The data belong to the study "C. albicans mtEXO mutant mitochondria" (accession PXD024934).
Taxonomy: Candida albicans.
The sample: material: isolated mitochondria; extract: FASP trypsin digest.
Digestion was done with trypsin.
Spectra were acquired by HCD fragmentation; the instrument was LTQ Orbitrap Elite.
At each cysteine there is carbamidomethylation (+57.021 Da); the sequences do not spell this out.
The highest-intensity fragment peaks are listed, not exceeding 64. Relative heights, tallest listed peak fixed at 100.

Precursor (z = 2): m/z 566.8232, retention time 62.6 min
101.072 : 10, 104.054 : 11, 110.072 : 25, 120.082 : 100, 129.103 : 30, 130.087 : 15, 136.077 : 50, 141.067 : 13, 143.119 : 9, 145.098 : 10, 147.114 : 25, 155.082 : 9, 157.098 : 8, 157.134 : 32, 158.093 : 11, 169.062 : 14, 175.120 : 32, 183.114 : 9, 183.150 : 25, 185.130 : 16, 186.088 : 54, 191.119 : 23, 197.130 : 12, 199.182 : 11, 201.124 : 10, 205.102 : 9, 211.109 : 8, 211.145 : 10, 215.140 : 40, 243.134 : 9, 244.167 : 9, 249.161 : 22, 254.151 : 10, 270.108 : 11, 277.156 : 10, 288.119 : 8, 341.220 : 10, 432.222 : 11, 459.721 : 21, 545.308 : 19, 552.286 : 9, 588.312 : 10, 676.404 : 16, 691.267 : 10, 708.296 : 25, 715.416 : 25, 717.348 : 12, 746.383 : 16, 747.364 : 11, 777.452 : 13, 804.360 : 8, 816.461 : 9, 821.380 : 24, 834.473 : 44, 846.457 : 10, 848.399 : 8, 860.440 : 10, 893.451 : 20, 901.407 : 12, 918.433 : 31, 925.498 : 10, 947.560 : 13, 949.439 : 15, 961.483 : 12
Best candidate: ANLGTSTLLSR
Estimated confidence: 0.99
Calculated monoisotopic mass: 1131.6248 Da
Protein match: RNA polymerase-associated protein CTR9 (CTR9, A0A1D8PQM5)
Protein positions: 896-906
Protein's organism: Candida albicans
Precursor neutral mass: 1131.632 Da
Peak assignments: 175.120 y(1) +R, 676.404 y(6), 777.452 y(7) +T, 834.473 y(8) +G, 947.560 y(9) +L, 186.088 b(2) +AN, 816.461 y(8)-H2O, 169.062 b(2)-NH3, 158.093 a(2)